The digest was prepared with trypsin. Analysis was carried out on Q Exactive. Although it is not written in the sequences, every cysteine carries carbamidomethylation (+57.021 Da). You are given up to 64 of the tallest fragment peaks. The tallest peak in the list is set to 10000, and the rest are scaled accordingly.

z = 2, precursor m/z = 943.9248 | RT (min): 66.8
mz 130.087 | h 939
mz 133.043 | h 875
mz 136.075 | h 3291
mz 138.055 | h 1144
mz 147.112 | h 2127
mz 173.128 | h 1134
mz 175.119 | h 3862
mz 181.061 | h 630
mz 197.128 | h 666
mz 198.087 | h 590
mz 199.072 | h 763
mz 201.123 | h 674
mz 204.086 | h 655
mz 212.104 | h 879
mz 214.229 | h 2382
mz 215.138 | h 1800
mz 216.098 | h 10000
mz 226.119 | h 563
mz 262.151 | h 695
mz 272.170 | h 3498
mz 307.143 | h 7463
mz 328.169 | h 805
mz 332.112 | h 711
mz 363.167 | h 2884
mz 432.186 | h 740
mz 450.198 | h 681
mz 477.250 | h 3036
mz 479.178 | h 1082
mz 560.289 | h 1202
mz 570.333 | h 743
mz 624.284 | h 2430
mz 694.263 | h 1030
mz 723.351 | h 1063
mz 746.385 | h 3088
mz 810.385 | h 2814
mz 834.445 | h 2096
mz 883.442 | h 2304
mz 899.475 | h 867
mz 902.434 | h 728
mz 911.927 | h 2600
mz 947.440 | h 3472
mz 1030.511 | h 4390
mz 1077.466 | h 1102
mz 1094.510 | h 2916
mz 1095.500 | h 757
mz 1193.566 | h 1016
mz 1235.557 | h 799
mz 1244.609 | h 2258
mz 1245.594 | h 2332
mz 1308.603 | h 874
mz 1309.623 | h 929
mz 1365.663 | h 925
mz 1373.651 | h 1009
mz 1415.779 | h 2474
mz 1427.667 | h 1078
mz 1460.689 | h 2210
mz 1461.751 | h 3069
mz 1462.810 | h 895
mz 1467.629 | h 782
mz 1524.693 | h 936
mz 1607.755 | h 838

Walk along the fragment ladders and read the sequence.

With m/z 943.9248 and charge 2+, the precursor has a neutral mass of 1885.835 Da.

Reading from the C-terminal end, the y series starts at water plus a proton (19.018):
y1 147.112: +128.094 = K
y2 307.143: +160.031 = C(+57.02)
y4 477.250: +170.107 = a gap consistent with A + V, or G + L/I
y5 624.284: +147.034 = M(+15.99)
y6 723.351: +99.067 = V
y7 810.385: +87.034 = S
y8 947.440: +137.055 = H
y9 1094.510: +147.070 = F
y10 1193.566: +99.056 = V
y11 1308.603: +115.037 = D
y13 1524.693: +216.090 = a gap consistent with D + T, or E + S
Delta mass, final y ion to intact peptide (MH+): 362.15 = a gap that this step does not resolve

b ions in order from the N-terminus, measured from a proton (1.007):
b2 216.098: +215.091 = a gap consistent with N + T, or Q + S
b3 363.167: +147.069 = F
b4 450.198: +87.031 = S
b6 694.263: +244.065 = a gap consistent with D + E
b ion 1077.466: +383.203 = a gap that this step does not resolve
b ion 1467.629: +390.163 = a gap that this step does not resolve
Going from the last b ion to the whole peptide (MH+ minus water): 401.20 = a gap that this step does not resolve

Joining the ladders at b 450.198 and y 1308.603: 129.05 = E
Joining the ladders at b 1467.629 and y 477.250: 57.03 = G
Joining the ladders at b 1467.629 and y 307.143: 113.08 = L/I

So far the sequence reads (215.091 Da)FSEDVFHSVM(ox)GLCK, with masses in place of the unread parts. L is written for L/I.

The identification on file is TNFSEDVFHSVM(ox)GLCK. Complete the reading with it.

TN weighs 215.091, for the gap of 215.091.
Peptide mass: 1885.834 Da (calculated).

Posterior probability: 99%
Peaks accounted for:
  130.087 y1-NH3
  133.043 imm(C(cam))
  147.112 y1
  198.087 b2-H2O
  199.072 b2-NH3
  216.098 b2
  307.143 y2
  363.167 b3
  432.186 b4-H2O
  450.198 b4
  477.250 y4
  479.178 internal FSED
  560.289 y5-CH4SO
  624.284 y5
  694.263 b6
  723.351 y6
  746.385 y7-CH4SO
  810.385 y7
  883.442 y8-CH4SO
  911.927 precursor-CH4SO++
  947.440 y8
  1030.511 y9-CH4SO
  1077.466 b9
  1094.510 y9
  1193.566 y10
  1244.609 y11-CH4SO
  1308.603 y11
  1373.651 y12-CH4SO
  1460.689 y13-CH4SO
  1467.629 b13
  1524.693 y13
  1607.755 y14-CH4SO